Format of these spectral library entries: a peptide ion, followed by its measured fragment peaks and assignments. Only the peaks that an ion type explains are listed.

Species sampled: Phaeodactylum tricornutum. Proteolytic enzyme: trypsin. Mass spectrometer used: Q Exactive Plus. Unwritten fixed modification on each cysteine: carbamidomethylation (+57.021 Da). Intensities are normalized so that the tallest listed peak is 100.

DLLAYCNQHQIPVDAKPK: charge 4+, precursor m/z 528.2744
147.112 8 y1+
157.133 12 int. LA-CO
169.133 10 int. PV-CO
185.128 7 int. LA
197.128 6 int. PV
200.139 9 int. AK
201.123 100 a2+
207.112 21 int. AY-CO
226.154 9 y2-H2O+
229.117 33 b2+
235.107 4 int. AY
244.165 31 y2+
266.124 3 int. QH
275.079 4 int. CN
312.154 14 int. PVD
315.165 3 int. DAK
324.100 3 int. YC
342.202 7 b3+
372.260 3 y3+
377.724 9 y7++
379.207 3 int. HQI
383.191 13 int. PVDA
403.137 2 int. CNQ
443.296 9 y4+
508.223 7 int. LAYC
511.287 15 int. PVDAK
540.197 3 int. CNQH
558.323 12 y5+
657.389 5 y6+
754.445 27 y7+
759.385 2 y13-NH3++
767.891 6 y13++
849.419 3 y14++
867.530 4 y8+
How sure: 99%

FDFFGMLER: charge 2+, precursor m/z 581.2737
84.045 5 immonium E-H2O
86.097 48 immonium L/I
102.055 3 immonium E
104.053 2 immonium M
120.081 100 immonium F
175.118 18 y1+
235.108 14 a2+
263.102 19 b2+
410.168 2 b3+
417.244 3 y3+
605.306 28 y5+
752.372 20 y6+
899.438 16 y7+
1014.460 6 y8+
How sure: 99%

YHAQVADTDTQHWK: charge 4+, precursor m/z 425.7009
129.102 100 y1-H2O+
130.085 18 y1-NH3+
136.075 34 immonium Y
147.112 27 y1+
159.090 8 immonium W
273.133 5 a2+
301.128 38 b2+
333.191 11 y2+
372.165 27 b3+
458.217 14 y7++
470.247 12 y3+
500.222 21 b4+
598.306 4 y4+
599.288 6 b5+
699.352 6 y5+
814.375 11 y6+
How sure: 99%

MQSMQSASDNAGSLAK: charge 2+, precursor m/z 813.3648
129.102 100 y1-H2O+
130.086 12 y1-NH3+
147.112 39 y1+
201.122 12 y2-NH3+
218.147 14 y2+
243.079 13 b2-NH3+
260.105 65 b2+
329.124 21 b3-H2O+
347.137 48 b3+
660.366 10 y7+
775.378 36 y8+
804.359 49 precursor-H2O++
862.424 17 y9+
933.457 13 y10+
1020.488 38 y11+
1279.567 10 y13+
1366.624 12 y14+
How sure: 99%

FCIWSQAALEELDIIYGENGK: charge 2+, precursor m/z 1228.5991
204.134 8 y2+
308.105 93 b2+
318.176 18 y3+
421.189 47 b3+
460.199 9 int. CIW
504.239 61 y5+
607.266 15 b4+
650.279 16 y6-NH3+
667.302 100 y6+
780.384 76 y7+
893.467 18 y8+
1121.579 31 y10+
1250.630 16 y11+
1379.660 39 y12+
1492.751 19 y13+
1493.767 29 y13+ M+1
1563.773 31 y14+
1849.928 13 y17+
How sure: 99%

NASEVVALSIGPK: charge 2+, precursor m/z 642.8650
102.055 20 immonium E
127.086 9 int. GP-CO
129.102 48 y1-H2O+
130.086 15 y1-NH3+
141.065 30 int. AS-H2O
143.118 15 int. VA-CO
147.113 24 y1+
155.081 8 int. GP
158.092 100 a2+
159.076 13 int. AS
169.061 12 b2-NH3+
171.112 8 int. VA
173.128 12 int. LS-CO
183.112 10 int. LS-H2O
186.087 90 b2+
189.087 11 int. SE-CO
199.071 11 int. SE-H2O
201.123 18 int. LS
217.081 21 int. SE
244.165 22 y2+
255.108 33 b3-H2O+
256.091 10 b3-NH3+
273.118 11 b3+
301.186 54 y3+
316.150 16 int. SEV
384.150 26 b4-H2O+
402.160 16 b4+
414.271 20 y4+
501.301 35 y5+
614.385 29 y6+
685.423 62 y7+
784.490 80 y8+
883.560 40 y9+
1012.603 22 y10+
1099.633 43 y11+
How sure: 99%